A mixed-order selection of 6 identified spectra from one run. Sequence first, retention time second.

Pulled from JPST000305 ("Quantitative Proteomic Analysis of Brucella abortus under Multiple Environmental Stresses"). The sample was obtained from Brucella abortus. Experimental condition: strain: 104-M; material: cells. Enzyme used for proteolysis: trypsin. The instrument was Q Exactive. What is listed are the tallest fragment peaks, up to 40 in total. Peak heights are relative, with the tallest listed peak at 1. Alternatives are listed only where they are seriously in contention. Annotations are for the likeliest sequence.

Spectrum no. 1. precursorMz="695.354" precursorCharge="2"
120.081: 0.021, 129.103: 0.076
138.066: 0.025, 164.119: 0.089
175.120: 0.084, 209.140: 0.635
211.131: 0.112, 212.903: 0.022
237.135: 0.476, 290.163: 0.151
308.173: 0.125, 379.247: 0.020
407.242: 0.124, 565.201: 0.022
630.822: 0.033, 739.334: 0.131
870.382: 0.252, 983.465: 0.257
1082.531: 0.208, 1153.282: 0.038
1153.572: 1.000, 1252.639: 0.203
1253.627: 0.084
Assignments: 175.12 y1+, 739.33 y7+, 870.38 y8+, 983.47 y9+, 1082.53 y10+, 1153.57 y11+, 1252.64 y12+, 237.14 b2+, 308.17 b3+, 407.24 b4+, 290.16 b3-H2O+, 209.14 a2+, 379.25 a4+, 120.08 Imm-F
Matches:
1) HVAVLMGGFSSER (confident, 99%)
Eluted at 43.1 min

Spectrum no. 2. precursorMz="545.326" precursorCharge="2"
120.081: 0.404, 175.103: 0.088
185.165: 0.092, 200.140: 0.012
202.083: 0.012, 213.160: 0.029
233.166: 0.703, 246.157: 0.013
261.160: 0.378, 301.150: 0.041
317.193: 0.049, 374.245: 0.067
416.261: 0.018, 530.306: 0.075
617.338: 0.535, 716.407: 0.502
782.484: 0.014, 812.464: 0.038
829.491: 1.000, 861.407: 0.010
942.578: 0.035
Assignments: 246.16 y2+, 317.19 y3+, 416.26 y4+, 530.31 y5+, 617.34 y6+, 716.41 y7+, 829.49 y8+, 942.58 y9+, 261.16 b2+, 374.25 b3+, 812.46 y8-NH3+, 233.17 a2+, 185.17 internal LV-CO, 202.08 internal SN, 213.16 internal LV, 301.15 internal VSN, 120.08 Imm-F
Matches:
1) FILVSNVAAR (confident, 99%)
Eluted at 49.1 min

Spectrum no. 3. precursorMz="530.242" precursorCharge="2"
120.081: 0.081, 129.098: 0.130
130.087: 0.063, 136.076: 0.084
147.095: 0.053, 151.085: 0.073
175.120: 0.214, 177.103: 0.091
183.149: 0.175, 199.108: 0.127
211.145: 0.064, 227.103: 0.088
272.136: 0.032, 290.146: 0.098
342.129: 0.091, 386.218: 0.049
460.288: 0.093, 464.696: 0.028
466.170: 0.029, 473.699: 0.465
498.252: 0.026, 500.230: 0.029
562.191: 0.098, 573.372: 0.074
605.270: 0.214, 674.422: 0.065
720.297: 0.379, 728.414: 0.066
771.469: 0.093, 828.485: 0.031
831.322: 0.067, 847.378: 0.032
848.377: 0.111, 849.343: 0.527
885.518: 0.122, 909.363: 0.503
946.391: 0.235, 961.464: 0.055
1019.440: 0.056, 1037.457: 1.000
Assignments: 175.12 y1+, 290.15 y2+, 605.27 y4+, 720.30 y5+, 849.34 y6+, 946.39 y7+, 473.70 y7++, 211.15 b2+, 272.14 y2-H2O+, 831.32 y6-H2O+, 464.70 y7-H2O++, 183.15 a2+, 199.11 internal PE-CO, 227.10 internal PE, 342.13 internal PED
Matches:
1) LPEDWEDR (confident, 99%)
Eluted at 37.0 min

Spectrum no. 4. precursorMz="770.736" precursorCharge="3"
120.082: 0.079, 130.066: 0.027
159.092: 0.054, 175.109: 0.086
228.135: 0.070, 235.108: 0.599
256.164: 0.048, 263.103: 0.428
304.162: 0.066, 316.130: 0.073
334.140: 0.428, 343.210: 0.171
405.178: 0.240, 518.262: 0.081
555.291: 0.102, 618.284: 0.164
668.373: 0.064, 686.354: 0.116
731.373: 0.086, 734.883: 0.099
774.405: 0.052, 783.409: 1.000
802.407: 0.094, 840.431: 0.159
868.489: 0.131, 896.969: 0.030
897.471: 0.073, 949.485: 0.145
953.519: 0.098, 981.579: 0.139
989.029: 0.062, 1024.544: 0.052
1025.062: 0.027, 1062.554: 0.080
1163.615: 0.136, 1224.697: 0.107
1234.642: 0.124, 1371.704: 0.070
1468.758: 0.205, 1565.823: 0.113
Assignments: 304.16 y2+, 618.28 y6+, 731.37 y7+, 802.41 y8+, 949.49 y9+, 1062.55 y10+, 1163.62 y11+, 1234.64 y12+, 1371.70 y13+, 686.35 y13++, 1468.76 y14+, 734.88 y14++, 1565.82 y15+, 783.41 y15++, 840.43 y16++, 896.97 y17++, 953.52 y18++, 989.03 y19++, 1024.54 y20++, 263.10 b2+, 334.14 b3+, 405.18 b4+, 518.26 b5+, 774.41 y15-H2O++, 316.13 b3-H2O+, 235.11 a2+, 228.14 internal IN, 256.16 internal AAI, 120.08 Imm-F
Matches:
1) DFAAIINPPHATIFAIGAGEER (confident, 99%)
Probably mixed in: WEGSVISLLPDPAR [z=2] - 343.21 y3+, 555.29 y5+, 668.37 y6+, 868.49 y8+, 981.58 y9+, 1224.70 y12+
Eluted at 69.4 min

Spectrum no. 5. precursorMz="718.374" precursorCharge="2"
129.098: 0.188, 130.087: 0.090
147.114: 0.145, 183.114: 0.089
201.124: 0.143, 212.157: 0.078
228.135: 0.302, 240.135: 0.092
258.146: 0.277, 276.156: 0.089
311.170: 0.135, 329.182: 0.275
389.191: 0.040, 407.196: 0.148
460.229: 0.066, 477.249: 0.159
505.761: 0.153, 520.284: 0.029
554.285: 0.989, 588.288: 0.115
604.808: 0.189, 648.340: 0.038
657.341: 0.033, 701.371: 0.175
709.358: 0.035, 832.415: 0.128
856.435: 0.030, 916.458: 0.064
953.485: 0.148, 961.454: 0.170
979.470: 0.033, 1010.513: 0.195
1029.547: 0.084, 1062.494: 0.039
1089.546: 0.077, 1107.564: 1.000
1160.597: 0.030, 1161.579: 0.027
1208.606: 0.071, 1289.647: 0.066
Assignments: 147.11 y1+, 276.16 y2+, 407.20 y3+, 520.28 y4+, 648.34 y5+, 856.44 y7+, 953.49 y8+, 477.25 y8++, 1010.51 y9+, 505.76 y9++, 1107.56 y10+, 554.29 y10++, 1208.61 y11+, 604.81 y11++, 228.14 b3+, 329.18 b4+, 916.46 b10+, 1029.55 b11+, 1160.60 b12+, 1289.65 b13+, 130.09 y1-NH3+, 258.15 y2-H2O+, 389.19 y3-H2O+, 701.37 y6-H2O+, 1089.55 y10-H2O+, 311.17 b4-H2O+, 709.36 precursor-H2O++, 183.11 internal VT-H2O, 201.12 internal VT, 460.23 internal PGPHA, 588.29 internal PGPHAQ
Matches:
1) AGVTPGPHAQIMEK (confident, 99%)
Eluted at 26.6 min

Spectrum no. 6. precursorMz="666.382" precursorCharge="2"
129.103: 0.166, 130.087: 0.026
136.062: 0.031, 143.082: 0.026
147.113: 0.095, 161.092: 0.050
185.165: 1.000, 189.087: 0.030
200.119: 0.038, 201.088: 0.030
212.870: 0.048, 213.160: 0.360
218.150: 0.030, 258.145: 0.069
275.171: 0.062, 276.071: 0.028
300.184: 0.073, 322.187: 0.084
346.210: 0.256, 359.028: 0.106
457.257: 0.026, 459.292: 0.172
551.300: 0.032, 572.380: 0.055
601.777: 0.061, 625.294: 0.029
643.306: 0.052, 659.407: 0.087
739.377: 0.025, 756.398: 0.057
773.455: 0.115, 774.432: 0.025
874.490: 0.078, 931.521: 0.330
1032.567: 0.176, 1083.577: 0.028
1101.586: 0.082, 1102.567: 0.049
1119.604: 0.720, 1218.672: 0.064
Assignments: 147.11 y1+, 275.17 y2+, 346.21 y3+, 459.29 y4+, 572.38 y5+, 659.41 y6+, 773.46 y7+, 874.49 y8+, 931.52 y9+, 1032.57 y10+, 1119.60 y11+, 1218.67 y12+, 213.16 b2+, 129.10 y1-H2O+, 130.09 y1-NH3+, 258.15 y2-NH3+, 457.26 y9-H2O++, 1101.59 y11-H2O+, 1102.57 y11-NH3+, 551.30 y11-H2O++, 185.17 a2+, 161.09 internal ST-CO, 189.09 internal ST
Matches:
1) IVSTGTNSLIAQK (confident, 99%)
Eluted at 34.9 min